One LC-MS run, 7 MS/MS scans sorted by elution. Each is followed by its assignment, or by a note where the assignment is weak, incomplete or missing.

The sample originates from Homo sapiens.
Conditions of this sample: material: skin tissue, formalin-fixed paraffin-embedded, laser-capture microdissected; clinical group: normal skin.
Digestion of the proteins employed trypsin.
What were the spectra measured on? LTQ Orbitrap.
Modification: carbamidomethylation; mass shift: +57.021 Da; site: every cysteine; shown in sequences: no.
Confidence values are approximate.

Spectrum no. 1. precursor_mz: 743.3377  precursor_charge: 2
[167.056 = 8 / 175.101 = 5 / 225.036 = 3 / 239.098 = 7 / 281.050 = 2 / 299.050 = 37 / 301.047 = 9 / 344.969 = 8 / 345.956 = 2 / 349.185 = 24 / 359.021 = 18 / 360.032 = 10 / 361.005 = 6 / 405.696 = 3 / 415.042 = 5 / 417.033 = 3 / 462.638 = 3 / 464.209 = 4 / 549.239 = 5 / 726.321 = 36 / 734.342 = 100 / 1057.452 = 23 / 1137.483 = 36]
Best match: QGSRHEQAQDSSR [0.90]
Assigned peaks: 349.19 = y3; 464.21 = y4; 734.34 = p-18(2+); 1057.45 = y9; 1137.48 = b10

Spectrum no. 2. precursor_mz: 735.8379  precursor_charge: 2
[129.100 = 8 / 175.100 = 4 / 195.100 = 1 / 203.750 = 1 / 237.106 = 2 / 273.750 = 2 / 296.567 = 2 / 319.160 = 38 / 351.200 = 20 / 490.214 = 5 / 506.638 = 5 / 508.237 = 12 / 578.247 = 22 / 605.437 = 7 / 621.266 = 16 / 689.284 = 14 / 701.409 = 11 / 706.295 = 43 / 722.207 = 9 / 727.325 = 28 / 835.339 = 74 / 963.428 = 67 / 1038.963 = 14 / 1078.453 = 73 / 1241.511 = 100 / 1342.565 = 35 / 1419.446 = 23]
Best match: KTYDKEQSGDGSR [0.90]
Assigned peaks: 508.24 = b4; 578.25 = y6; 621.27 = y11(2+); 689.28 = y7-17; 706.30 = y7; 727.33 = p-17(2+); 835.34 = y8; 963.43 = b8-17; 1078.45 = y10; 1241.51 = y11; 1342.57 = y12

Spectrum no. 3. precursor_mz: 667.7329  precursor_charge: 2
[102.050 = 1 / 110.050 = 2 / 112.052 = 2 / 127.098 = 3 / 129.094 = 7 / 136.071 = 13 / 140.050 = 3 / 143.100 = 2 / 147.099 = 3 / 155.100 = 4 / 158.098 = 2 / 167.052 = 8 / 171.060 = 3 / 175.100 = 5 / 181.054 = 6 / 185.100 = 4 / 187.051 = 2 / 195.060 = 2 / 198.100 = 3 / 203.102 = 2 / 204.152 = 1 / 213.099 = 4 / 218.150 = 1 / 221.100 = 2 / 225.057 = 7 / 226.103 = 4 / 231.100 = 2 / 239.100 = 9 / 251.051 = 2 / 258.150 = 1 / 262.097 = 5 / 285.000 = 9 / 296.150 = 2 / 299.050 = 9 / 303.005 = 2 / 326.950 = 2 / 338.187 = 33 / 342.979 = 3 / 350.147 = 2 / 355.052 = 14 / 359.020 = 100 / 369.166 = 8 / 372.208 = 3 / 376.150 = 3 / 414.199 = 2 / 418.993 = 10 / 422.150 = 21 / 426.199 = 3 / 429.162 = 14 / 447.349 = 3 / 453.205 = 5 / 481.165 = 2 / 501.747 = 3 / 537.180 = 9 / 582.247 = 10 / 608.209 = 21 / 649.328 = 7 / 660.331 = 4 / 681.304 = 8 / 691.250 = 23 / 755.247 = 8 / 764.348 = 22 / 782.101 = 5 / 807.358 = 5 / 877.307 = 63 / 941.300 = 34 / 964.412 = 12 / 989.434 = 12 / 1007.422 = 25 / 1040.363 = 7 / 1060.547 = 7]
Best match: none found

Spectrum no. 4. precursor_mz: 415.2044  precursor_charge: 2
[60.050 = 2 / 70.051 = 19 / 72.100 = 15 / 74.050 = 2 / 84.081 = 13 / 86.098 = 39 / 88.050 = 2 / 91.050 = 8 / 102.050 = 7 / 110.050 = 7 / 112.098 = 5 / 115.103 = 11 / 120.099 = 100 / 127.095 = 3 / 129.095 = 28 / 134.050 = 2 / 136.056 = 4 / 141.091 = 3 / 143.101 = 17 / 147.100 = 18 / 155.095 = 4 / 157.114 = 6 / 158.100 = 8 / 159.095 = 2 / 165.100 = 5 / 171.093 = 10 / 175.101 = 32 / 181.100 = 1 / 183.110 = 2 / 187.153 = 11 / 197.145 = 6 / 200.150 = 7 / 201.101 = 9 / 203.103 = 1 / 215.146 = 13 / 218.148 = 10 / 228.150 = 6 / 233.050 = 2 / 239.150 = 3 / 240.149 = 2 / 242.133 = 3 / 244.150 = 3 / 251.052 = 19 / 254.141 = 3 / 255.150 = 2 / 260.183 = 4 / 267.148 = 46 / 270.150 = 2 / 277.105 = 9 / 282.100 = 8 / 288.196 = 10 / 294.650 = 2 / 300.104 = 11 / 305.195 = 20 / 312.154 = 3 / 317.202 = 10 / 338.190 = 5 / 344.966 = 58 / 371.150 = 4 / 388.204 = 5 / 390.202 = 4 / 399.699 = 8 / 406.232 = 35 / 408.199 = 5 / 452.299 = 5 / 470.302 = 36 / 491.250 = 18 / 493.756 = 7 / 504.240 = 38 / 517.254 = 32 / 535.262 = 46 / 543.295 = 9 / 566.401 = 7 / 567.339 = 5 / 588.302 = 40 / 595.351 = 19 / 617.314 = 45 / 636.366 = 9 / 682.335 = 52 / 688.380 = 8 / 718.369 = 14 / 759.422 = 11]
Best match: FFETSAK [0.45]
Assigned peaks: 84.08 = immonium K-17; 218.15 = y2; 267.15 = a2; 406.23 = y4; 517.25 = y5-18; 535.26 = y5; 682.34 = y6

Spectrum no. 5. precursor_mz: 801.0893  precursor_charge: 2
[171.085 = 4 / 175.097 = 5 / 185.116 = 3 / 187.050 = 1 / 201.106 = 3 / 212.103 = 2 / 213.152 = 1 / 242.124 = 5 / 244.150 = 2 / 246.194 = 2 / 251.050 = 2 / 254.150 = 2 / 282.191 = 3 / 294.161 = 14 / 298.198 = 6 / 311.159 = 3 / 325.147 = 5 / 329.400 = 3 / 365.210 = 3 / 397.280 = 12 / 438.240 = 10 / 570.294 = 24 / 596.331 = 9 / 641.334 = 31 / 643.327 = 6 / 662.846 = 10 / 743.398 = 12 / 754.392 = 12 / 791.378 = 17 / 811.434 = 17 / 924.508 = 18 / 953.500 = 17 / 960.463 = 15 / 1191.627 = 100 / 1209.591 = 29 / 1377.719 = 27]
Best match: unassigned

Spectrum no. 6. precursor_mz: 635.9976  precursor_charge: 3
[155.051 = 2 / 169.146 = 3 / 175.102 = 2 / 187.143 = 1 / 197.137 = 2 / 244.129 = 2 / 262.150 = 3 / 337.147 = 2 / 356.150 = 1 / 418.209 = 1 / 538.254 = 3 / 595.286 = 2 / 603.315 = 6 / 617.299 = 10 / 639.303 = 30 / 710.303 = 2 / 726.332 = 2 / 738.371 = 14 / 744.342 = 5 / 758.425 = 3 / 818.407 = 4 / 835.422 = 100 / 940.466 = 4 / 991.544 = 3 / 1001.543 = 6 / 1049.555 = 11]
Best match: LATQSNEITIPVTFESR [0.90]
Assigned peaks: 262.15 = y2; 418.21 = y7(2+); 538.25 = y4; 639.30 = y5; 726.33 = b7-18; 738.37 = y6; 744.34 = b7; 818.41 = y7-17; 835.42 = y7; 940.47 = b9-18; 1049.56 = y9

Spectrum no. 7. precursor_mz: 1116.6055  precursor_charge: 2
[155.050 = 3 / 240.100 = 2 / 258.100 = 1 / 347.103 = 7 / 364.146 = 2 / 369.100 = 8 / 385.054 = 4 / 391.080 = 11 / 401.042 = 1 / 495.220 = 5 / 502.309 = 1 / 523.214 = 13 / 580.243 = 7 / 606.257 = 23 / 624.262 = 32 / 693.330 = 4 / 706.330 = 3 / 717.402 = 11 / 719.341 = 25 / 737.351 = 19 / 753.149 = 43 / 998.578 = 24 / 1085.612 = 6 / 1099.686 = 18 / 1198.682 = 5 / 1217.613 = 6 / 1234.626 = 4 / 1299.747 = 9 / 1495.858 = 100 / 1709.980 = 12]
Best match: [Acetyl]-SQQHTLPVTLSPALSQELLK [0.90]
Assigned peaks: 240.10 = b2-18; 502.31 = y4; 523.21 = b4; 606.26 = b5-18; 624.26 = b5; 717.40 = y6; 719.34 = b6-18; 737.35 = b6; 998.58 = y9; 1085.61 = y10; 1198.68 = y11; 1217.61 = b11-17; 1234.63 = b11; 1299.75 = y12; 1495.86 = y14; 1709.98 = y16